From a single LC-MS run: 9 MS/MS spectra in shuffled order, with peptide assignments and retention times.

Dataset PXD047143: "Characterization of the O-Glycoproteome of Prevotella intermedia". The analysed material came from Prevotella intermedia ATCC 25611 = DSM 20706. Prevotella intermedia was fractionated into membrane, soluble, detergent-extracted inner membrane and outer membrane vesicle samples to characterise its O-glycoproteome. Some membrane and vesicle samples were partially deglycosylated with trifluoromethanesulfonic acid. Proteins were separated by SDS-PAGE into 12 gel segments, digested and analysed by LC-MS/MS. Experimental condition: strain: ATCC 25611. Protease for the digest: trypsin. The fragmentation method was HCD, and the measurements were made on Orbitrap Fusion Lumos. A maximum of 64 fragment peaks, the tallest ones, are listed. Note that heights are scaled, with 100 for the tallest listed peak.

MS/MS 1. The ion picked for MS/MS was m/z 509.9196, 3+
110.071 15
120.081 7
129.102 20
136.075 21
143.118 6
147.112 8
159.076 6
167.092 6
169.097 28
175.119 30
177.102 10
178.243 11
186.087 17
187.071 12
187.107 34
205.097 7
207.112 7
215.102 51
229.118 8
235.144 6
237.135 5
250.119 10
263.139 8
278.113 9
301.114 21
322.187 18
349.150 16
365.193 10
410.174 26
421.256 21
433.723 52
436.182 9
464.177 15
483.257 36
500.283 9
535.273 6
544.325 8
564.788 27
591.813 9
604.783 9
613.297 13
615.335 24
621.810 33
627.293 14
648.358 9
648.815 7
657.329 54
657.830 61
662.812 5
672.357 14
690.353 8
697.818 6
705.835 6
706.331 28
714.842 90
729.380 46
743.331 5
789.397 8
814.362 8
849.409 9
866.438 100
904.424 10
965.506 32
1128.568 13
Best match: VDANYVHNH(+57.02)VFR
Confidence: 90%
Competing matches: -
Fragment ions: y(6) = 866.438; y(11)^2 = 714.842; y(10)^2 isotope = 657.830; y(10)^2 = 657.329; y(6)^2 = 433.723; b(2) = 215.102; y(5) = 729.380; y(7)^2 = 483.257; a(2) = 187.107; y(9)^2 = 621.810; y(7) = 965.506; y(1) = 175.119; y(11)-NH3^2 = 706.331; y(8)^2 = 564.788; y(4) = 615.335; Imm-Y = 136.075; int(DAN) = 301.114; y(3) = 421.256; y(2) = 322.187; int(AN) = 186.087; int(ANY) = 349.150; int(DANY) = 464.177; Imm-H = 110.071; y(8) = 1128.568; y(9)-NH3^2 = 613.297; int(DA) = 187.071; int(NY-CO) = 250.119; y(5)^2 = 365.193; int(NY) = 278.113; y(6)-NH3 = 849.409; int(YV) = 263.139; Imm-F = 120.081; y(10)-NH3^2 = 648.815; int(YV-CO) = 235.144; int(DA-CO) = 159.076; y(11)-H2O^2 = 705.835; int(VH) = 237.135
Retention time: 25.4 min

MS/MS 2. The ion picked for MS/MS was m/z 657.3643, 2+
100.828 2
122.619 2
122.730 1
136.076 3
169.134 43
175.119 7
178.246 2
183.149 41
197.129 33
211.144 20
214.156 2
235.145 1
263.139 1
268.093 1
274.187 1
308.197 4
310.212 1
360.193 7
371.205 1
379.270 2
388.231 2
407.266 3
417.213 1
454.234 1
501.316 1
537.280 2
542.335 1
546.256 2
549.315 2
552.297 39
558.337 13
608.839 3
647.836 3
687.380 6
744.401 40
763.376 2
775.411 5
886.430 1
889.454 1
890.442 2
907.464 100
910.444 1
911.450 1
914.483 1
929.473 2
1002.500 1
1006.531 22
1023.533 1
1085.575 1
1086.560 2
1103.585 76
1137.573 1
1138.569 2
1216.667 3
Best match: PLPVYGEGLNVR
Confidence: 99%
Competing matches: -
Fragment ions: y(8) = 907.464; y(10) = 1103.585; int(PV-CO) = 169.134; a(2) = 183.149; y(7) = 744.401; y(10)^2 = 552.297; int(PV) = 197.129; y(9) = 1006.531; b(2) = 211.144; y(5) = 558.337; y(1) = 175.119; int(PVY) = 360.193; y(6) = 687.380; b(3) = 308.197; y(11)^2 = 608.839; Imm-Y = 136.076; y(11) = 1216.667; b(4) = 407.266; int(PVYGE) = 546.256; y(3) = 388.231; y(10)-NH3 = 1086.560; a(4) = 379.270; y(8)-NH3 = 890.442; y(10)-H2O = 1085.575; y(4) = 501.316; y(8)-H2O = 889.454; y(3)-NH3 = 371.205; int(PVYG) = 417.213; int(LPV) = 310.212; y(8)^2 = 454.234; int(VY-CO) = 235.145; y(2) = 274.187; int(VY) = 263.139
Retention time: 37.7 min

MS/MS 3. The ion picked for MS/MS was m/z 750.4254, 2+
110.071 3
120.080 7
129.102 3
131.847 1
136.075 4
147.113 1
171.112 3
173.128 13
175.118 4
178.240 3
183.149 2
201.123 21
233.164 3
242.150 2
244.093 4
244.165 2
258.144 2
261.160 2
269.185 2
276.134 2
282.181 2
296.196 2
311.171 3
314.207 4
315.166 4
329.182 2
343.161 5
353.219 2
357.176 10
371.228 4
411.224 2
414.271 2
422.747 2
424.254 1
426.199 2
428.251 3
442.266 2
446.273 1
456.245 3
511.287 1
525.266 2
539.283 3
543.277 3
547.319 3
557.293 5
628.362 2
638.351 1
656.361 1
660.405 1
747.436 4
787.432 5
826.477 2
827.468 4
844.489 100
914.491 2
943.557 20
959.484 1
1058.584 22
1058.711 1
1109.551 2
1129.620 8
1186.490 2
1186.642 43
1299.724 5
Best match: SLIGADVPSITTGLR
Confidence: 99%
Competing matches: -
Fragment ions: y(8) = 844.489; y(12) = 1186.642; y(10) = 1058.584; b(2) = 201.123; y(9) = 943.557; a(2) = 173.128; int(IGAD) = 357.176; y(11) = 1129.620; b(6) = 557.293; int(GADV) = 343.161; y(13) = 1299.724; b(3) = 314.207; y(7) = 747.436; y(8)-NH3 = 827.468; y(1) = 175.118; b(4) = 371.228; int(GAD) = 244.093; b(6)-H2O = 539.283; y(5) = 547.319; int(IG) = 171.112; b(5) = 442.266; y(8)^2 = 422.747; y(8)-H2O = 826.477; b(4)-H2O = 353.219; a(5) = 414.271; int(IGA) = 242.150; b(3)-H2O = 296.196; a(7) = 628.362; b(5)-H2O = 424.254; y(6) = 660.405; y(4) = 446.273; b(7)-H2O = 638.351; b(7) = 656.361
Retention time: 45.4 min

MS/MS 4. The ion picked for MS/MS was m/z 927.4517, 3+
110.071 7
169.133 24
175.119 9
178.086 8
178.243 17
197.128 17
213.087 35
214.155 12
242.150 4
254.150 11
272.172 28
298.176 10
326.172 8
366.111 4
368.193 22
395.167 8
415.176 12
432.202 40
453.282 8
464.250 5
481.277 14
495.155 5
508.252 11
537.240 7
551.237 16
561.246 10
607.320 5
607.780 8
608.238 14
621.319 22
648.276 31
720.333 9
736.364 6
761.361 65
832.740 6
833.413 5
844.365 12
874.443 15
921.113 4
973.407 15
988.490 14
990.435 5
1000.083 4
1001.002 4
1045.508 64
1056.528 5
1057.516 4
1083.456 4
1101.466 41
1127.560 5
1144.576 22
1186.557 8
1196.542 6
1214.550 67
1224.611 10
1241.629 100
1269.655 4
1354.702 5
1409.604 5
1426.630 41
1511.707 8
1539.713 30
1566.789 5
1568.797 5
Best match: (+42.01)-YC(+57.02)ELVHEQLPDIPVGNILSEPC(+57.02)R
Confidence: 85%
Competing matches: -
Fragment ions: y(11) = 1241.629; b(9) = 1214.550; y(6) = 761.361; y(9) = 1045.508; b(11) = 1426.630; b(8) = 1101.466; y(3) = 432.202; int(PD) = 213.087; y(5) = 648.276; b(12) = 1539.713; int(PV-CO) = 169.133; int(PVGN) = 368.193; y(10) = 1144.576; y(11)^2 = 621.319; int(PV) = 197.128; b(8)^2 = 551.237; b(7) = 973.407; y(7) = 874.443; int(PVGNI) = 481.277; b(4) = 608.238; y(8) = 988.490; y(3)-NH3 = 415.176; b(6) = 844.365; int(QL-CO) = 214.155; int(HEQL) = 508.252; int(PVG) = 254.150; y(11)-NH3 = 1224.611; y(4) = 561.246; y(1) = 175.119; b(9)^2 = 607.780; int(LPD) = 326.172; a(1) = 178.086; int(HEQ) = 395.167; a(9) = 1186.557; Imm-H = 110.071; b(9)-H2O = 1196.542; y(12) = 1354.702; y(10)-NH3 = 1127.560; b(11)-NH3 = 1409.604; b(3) = 495.155; y(14) = 1566.789; b(2) = 366.111; int(QL) = 242.150; b(8)-H2O = 1083.456
Retention time: 54.4 min

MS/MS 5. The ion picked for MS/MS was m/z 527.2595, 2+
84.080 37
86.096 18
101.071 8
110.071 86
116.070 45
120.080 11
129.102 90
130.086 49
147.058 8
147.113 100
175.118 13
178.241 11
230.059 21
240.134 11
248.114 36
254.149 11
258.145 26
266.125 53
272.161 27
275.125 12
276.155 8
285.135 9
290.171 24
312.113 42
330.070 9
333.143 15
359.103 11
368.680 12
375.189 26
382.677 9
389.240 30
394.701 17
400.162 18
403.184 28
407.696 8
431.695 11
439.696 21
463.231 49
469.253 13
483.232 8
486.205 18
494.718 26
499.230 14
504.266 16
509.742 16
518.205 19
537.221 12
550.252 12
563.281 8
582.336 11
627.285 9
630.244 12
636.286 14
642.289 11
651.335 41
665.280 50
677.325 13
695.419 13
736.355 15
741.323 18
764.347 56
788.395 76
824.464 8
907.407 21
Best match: GAHHFDVE(+14.02)K
Confidence: 90%
Competing matches: -
Fragment ions: y(1) = 147.113; y(1)-H2O = 129.102; Imm-H = 110.071; y(6) = 788.395; b(7) = 764.347; b(3) = 266.125; b(6) = 665.280; y(1)-NH3 = 130.086; y(7)^2 = 463.231; y(5) = 651.335; Imm-K-NH3 = 84.080; b(3)-H2O = 248.114; y(3) = 389.240; b(4) = 403.184; y(2)-H2O = 272.161; a(4) = 375.189; y(2) = 290.171; b(8) = 907.407; int(HFD) = 400.162; y(6)^2 = 394.701; y(4) = 504.266; b(6)^2 = 333.143; a(7) = 736.355; int(HFDV) = 499.230; int(HH) = 275.125; int(HHFD) = 537.221; b(5) = 550.252; Imm-F = 120.080; int(HF) = 285.135; b(7)^2 = 382.677; a(2) = 101.071
Retention time: 20.7 min

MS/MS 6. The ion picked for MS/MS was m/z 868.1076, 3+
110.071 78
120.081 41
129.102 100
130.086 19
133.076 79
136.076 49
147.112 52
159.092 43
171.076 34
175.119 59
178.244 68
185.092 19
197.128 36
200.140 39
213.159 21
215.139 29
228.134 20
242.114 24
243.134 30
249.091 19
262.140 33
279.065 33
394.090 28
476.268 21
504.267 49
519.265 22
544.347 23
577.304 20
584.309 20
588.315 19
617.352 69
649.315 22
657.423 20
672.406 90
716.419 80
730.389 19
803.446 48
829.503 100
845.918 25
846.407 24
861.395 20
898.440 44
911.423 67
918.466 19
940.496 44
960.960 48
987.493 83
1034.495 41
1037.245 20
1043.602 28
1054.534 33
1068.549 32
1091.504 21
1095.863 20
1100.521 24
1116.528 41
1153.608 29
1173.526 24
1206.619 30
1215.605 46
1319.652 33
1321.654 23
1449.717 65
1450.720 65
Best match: VKHPSEFTQVGADM(+31.99)DVIVLEIDK
Confidence: 90%
Competing matches: -
Fragment ions: y(7) = 829.503; y(1)-H2O = 129.102; y(6) = 716.419; Imm-H = 110.071; y(5) = 617.352; y(13) isotope = 1450.720; y(13) = 1449.717; y(1) = 147.112; y(4) = 504.267; Imm-F = 120.081; y(2) = 262.140; b(9) = 1054.534; y(10) = 1206.619; b(10) = 1153.608; int(DM(+31.99)D) = 394.090; y(9) = 1043.602; y(11) = 1321.654; b(10)^2 = 577.304; int(VGA) = 228.134; y(1)-NH3 = 130.086
Retention time: 41.1 min

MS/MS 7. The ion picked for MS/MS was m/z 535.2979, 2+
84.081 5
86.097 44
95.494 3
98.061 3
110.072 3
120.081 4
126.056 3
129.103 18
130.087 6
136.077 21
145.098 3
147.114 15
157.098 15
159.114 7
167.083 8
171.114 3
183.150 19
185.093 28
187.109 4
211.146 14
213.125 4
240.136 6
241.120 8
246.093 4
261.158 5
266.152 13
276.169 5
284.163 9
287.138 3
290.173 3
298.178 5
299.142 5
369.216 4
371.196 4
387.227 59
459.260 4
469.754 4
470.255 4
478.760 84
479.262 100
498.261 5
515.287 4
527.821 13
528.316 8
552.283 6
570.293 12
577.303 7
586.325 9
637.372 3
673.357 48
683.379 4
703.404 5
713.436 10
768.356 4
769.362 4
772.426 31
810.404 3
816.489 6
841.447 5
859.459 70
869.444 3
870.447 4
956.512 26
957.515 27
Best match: IPSVSAQPE(+14.02)K
Confidence: 90%
Competing matches: -
Fragment ions: y(9)^2 isotope = 479.262; y(9)^2 = 478.760; y(8) = 859.459; y(3) = 387.227; y(6) = 673.357; Imm-L/I = 86.097; y(7) = 772.426; int(PS) = 185.093; y(9) isotope = 957.515; y(9) = 956.512; a(2) = 183.150; y(1)-H2O = 129.103; y(1) = 147.114; int(PS-CO) = 157.098; b(2) = 211.146; int(PSV-H2O) = 266.152; int(PSVSAQ) = 570.293; y(5) = 586.325; int(PSV) = 284.163; int(PS-H2O) = 167.083; int(PE(+14.02)) = 241.120; int(SV-CO) = 159.114; y(1)-NH3 = 130.087; y(4)-NH3 = 498.261; b(3) = 298.178; Imm-K-NH3 = 84.081; y(8)-H2O = 841.447; int(PSVS) = 371.196; int(PE(+14.02)-CO) = 213.125; y(9)-H2O^2 isotope = 470.255; int(SV) = 187.109; y(3)-H2O = 369.216; y(9)-H2O^2 = 469.754; b(7) = 683.379; y(4) = 515.287; y(2) = 290.173; int(SAQ) = 287.138
Retention time: 25.8 min

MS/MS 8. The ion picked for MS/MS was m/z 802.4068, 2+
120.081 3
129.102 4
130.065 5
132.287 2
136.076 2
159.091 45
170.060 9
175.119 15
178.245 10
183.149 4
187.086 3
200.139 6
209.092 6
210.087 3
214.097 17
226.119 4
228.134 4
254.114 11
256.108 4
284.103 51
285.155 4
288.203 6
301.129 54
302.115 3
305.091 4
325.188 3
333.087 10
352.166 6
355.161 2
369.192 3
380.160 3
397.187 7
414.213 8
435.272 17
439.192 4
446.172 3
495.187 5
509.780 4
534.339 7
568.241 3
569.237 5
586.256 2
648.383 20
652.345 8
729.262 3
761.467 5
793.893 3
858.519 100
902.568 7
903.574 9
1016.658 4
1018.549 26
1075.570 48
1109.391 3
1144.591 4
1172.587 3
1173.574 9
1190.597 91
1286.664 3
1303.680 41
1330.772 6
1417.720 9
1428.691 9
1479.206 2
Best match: WNLN(+0.98)GC(+57.02)PINVFIR
Confidence: 99%
Competing matches: -
Fragment ions: y(7) = 858.519; y(10) = 1190.597; b(2) = 301.129; b(2)-NH3 = 284.103; y(9) = 1075.570; Imm-W = 159.091; y(11) = 1303.680; y(8) = 1018.549; y(5) = 648.383; y(3) = 435.272; y(1) = 175.119; int(N(+0.98)GC(+57.02)) = 333.087; y(10)-NH3 = 1173.574; y(12) = 1417.720; y(11)^2 = 652.345; b(3) = 414.213; y(4) = 534.339; b(3)-NH3 = 397.187; y(2) = 288.203; int(NL-CO) = 200.139; b(5)-NH3 = 569.237; y(6) = 761.467; y(8)^2 = 509.780; int(NL) = 228.134; Imm-F = 120.081; int(LN(+0.98)GC(+57.02)) = 446.172; b(6)-NH3 = 729.262; precursor-NH3^2 = 793.893; int(PIN) = 325.188; y(11)-NH3 = 1286.664; b(5) = 586.256
Retention time: 51.3 min

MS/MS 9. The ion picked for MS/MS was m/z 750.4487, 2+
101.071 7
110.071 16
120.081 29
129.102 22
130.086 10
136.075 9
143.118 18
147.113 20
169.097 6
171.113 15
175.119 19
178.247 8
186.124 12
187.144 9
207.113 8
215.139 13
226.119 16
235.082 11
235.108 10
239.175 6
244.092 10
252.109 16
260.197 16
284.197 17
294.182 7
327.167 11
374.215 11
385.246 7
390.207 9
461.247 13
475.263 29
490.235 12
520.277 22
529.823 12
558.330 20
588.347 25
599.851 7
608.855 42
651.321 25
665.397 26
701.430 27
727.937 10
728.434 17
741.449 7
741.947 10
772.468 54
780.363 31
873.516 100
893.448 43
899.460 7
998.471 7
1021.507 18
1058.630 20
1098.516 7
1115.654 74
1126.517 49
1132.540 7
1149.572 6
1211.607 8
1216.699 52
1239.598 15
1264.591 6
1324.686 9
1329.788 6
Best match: GLLTGK(+57.02)TALITGAAR
Confidence: 90%
Competing matches: -
Fragment ions: y(9) = 873.516; y(11) = 1115.654; y(8) = 772.468; y(12) = 1216.699; y(12)^2 = 608.855; y(5) = 475.263; y(7) = 701.430; y(13)^2 = 665.397; y(6) = 588.347; y(11)^2 = 558.330; y(10) = 1058.630; y(1) = 175.119; a(2) = 143.118; b(7) = 728.434; b(3) = 284.197; b(2) = 171.113; int(LT) = 215.139; y(10)^2 = 529.823; y(4) = 374.215; precursor-H2O^2 isotope = 741.947; int(LT-CO) = 187.144; b(4) = 385.246; y(12)-H2O^2 = 599.851; precursor-H2O^2 = 741.449; y(13) = 1329.788
Retention time: 32.9 min